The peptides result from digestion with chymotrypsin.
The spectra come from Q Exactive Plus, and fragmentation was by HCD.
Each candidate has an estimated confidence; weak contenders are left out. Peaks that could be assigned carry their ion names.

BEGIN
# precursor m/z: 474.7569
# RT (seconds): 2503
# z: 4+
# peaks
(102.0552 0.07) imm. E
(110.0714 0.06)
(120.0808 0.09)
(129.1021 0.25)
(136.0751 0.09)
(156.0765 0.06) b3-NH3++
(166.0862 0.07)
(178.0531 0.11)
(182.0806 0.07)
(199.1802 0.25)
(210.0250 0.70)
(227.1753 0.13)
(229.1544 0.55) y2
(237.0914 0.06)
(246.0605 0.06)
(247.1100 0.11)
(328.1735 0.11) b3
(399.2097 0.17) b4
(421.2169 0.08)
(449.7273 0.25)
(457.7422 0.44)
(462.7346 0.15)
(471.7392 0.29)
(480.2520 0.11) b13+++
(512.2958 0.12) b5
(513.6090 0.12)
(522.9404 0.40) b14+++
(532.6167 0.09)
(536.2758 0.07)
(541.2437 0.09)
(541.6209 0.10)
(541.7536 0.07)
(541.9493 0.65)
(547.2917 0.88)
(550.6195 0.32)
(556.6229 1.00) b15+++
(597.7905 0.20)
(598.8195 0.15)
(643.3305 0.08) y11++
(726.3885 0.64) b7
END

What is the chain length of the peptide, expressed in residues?
Residue count: 17.

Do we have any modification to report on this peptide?
None.

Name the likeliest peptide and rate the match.
1. RNGALVDARAREEQTPL, 99%

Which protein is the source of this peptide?
Ankyrin-2 (ANK2, Q01484), residues 485 to 501.

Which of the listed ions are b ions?
b3, b4, b5, b7, b13, b14 and b15.